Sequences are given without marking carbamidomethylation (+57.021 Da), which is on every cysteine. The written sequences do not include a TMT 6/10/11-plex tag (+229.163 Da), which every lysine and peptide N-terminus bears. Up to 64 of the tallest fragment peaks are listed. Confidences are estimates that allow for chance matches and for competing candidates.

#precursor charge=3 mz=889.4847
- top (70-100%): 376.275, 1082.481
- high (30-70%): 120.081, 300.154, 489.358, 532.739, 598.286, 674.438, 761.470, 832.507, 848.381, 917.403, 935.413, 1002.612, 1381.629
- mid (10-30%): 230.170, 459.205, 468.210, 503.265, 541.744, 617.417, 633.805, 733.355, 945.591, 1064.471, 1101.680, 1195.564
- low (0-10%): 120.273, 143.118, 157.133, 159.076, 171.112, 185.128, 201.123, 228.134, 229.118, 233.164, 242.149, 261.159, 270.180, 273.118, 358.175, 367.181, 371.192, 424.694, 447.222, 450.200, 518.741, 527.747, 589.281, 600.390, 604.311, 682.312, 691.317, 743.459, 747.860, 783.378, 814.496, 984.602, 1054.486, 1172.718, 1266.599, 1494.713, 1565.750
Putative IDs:
1) SGETEDSFIADLAVGLASGQIK | very high
PTMs: only the fixed ones | Chemical formula: C111[13C]8H194N26[15N]2O40 | Calculated mass: 2665.4216 Da | Error: +4.0 ppm | Matched intensity: 83% | Bonds covered: 19 of 21 | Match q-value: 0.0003 | Measured neutral mass: 2665.432 Da
Fragment matches:
m/z 1082.481: b(8)
m/z 376.275: y(1)
m/z 120.081: F immonium
m/z 761.470: y(5)
m/z 935.413: b(7)
m/z 674.438: y(4)
m/z 917.403: b(7)-H2O
m/z 832.507: y(6)
m/z 1381.629: b(11)
m/z 1002.612: y(8)
m/z 489.358: y(2)
m/z 300.154: internal-IAD
m/z 848.381: b(6)
m/z 230.170: whole tag
m/z 1195.564: b(9)
m/z 1064.471: b(8)-H2O
m/z 733.355: b(5)
m/z 617.417: y(3)
m/z 945.591: y(7)
m/z 1101.680: y(9)
m/z 503.265: b(3)
m/z 1054.486: a(8)
m/z 604.311: b(4)
m/z 185.128: internal-IA
m/z 1266.599: b(10)
m/z 447.222: internal-FIAD
m/z 1172.718: y(10)
m/z 171.112: internal-AV
m/z 143.118: internal-AV-CO
m/z 600.390: y(3)-NH3
m/z 229.118: internal-DL
m/z 1565.750: b(13)
m/z 1494.713: b(12)
m/z 273.118: internal-SGQ
m/z 159.076: internal-AS
m/z 201.123: internal-DL-CO
m/z 233.164: internal-FI-CO
m/z 157.133: internal-IA-CO
m/z 242.149: internal-QI
m/z 261.159: internal-FI
m/z 814.496: y(6)-H2O
m/z 743.459: y(5)-H2O
m/z 228.134: internal-AVG
m/z 371.192: internal-ADLA
m/z 984.602: y(8)-H2O
m/z 270.180: internal-VGL

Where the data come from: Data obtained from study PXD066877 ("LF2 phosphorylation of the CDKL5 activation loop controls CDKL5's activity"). Organism: Chlamydomonas reinhardtii. Experimental condition: method: TMT 6-plex, Q Exactive Plus. Digestion of the proteins employed trypsin. Which fragmentation method? HCD.